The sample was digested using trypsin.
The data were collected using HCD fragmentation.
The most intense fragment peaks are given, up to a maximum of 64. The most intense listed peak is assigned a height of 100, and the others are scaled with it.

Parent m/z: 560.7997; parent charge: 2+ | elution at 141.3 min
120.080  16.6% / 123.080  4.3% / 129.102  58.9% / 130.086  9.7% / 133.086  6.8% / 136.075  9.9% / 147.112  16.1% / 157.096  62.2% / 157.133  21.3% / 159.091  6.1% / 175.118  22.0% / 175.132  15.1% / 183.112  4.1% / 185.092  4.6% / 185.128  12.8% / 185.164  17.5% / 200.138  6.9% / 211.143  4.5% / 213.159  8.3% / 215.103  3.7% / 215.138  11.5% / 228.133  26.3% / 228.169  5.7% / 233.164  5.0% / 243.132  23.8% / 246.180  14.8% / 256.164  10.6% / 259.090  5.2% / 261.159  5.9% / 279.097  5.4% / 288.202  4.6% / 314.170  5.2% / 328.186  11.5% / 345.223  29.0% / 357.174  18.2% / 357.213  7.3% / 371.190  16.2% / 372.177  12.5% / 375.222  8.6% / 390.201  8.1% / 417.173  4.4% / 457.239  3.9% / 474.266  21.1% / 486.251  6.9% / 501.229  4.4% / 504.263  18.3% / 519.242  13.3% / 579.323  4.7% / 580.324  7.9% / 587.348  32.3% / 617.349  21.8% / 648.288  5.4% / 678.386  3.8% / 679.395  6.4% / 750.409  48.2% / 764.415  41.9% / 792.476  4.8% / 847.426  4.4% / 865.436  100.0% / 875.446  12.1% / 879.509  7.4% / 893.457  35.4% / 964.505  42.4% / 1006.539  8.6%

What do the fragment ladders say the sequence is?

Since the precursor at m/z 560.7997 has charge 2+, its neutral mass is 1119.585 Da.

y series, C-terminal end first, starting from the mass of water plus a proton (19.018):
y1 175.118: +156.100 = R
y2 288.202: +113.084 = L/I
y3 345.223: +57.021 = G
y4 474.266: +129.043 = E
y5 587.348: +113.082 = L/I
y6 750.409: +163.061 = Y
y7 865.436: +115.027 = D
y8 964.505: +99.069 = V
Step from the last y ion to MH+: 156.09 = a gap that fits R, or G + V (order open)

b-ion series, N-terminus onward, starting at 1.007 (a proton):
b? 157.096: +156.089 = a gap that fits R, or G + V (order open)
b? 256.164: +99.068 = V
b? 371.190: +115.026 = D

These steps get as far as [156.089]VDYLEGLR, leaving the gaps open. Read L as L or I.

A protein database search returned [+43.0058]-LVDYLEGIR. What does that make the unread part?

156.089: [+43.0058]-L, 156.090 by calculation
Its calculated mass is 1119.592 Da, and the precursor gives 1119.585.

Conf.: high, 99%
Interpreted peaks:
129.102 → a1+
136.075 → imm(Y)
157.096 → b1+
175.118 → y1+
215.103 → internal-VD
215.138 → internal-LE-CO
228.169 → a2+
243.132 → internal-LE
256.164 → b2+
279.097 → internal-DY
288.202 → y2+
345.223 → y3+
371.190 → b3+
457.239 → y4-NH3+
474.266 → y4+
587.348 → y5+
750.409 → y6+
847.426 → y7-H2O+
865.436 → y7+
964.505 → y8+